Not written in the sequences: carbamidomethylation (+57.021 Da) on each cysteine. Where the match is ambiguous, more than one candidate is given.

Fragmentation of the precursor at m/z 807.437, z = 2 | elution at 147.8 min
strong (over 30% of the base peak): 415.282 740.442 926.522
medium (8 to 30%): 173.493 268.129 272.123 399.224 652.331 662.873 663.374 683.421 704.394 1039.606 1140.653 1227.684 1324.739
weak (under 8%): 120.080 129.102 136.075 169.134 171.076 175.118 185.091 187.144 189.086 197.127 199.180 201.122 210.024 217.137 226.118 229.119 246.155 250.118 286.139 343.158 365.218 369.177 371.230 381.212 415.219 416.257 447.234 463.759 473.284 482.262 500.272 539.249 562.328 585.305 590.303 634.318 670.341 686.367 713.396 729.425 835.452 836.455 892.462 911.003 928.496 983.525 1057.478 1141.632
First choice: STTPSTIWGPLGGLAR
How sure: 99%
Calculated mass: 1612.8573 Da | Intensity explained: 65% | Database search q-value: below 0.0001 | Source protein: mRNA decay activator protein ZFP36 (Zfp36, P22893) | Protein positions: 248-263 | Neutral mass: 1612.859 Da | Residues whose order the peaks leave open: S1-T2, P10-L11, G12-L14
Explained peaks:
175.118	y_1
246.155	y_2
473.284	y_5
683.421	y_7
740.442	y_8
926.522	y_9
463.759	y_9++
1039.606	y_10
1140.653	y_11
1227.684	y_12
1324.739	y_13
662.873	y_13++
713.396	y_14++
189.086	b_2
704.394	y_14-H2O++
171.076	b_2-H2O
272.123	b_3-H2O
369.177	b_4-H2O
670.341	b_7-H2O
185.091	int(PS)
268.129	int(TPS-H2O)
286.139	int(TPS)
399.224	int(PSTI)
585.305	int(PSTIW)
663.374	y_13++ isotope

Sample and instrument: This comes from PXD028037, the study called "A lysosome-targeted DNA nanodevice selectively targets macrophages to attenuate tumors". Sample source (organism): Mus musculus. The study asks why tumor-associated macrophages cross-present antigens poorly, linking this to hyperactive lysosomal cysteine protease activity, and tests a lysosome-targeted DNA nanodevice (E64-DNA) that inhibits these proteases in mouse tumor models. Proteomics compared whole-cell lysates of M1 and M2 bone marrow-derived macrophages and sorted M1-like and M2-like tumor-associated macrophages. The proteins had been digested by trypsin. Acquired on Orbitrap Fusion Lumos with HCD.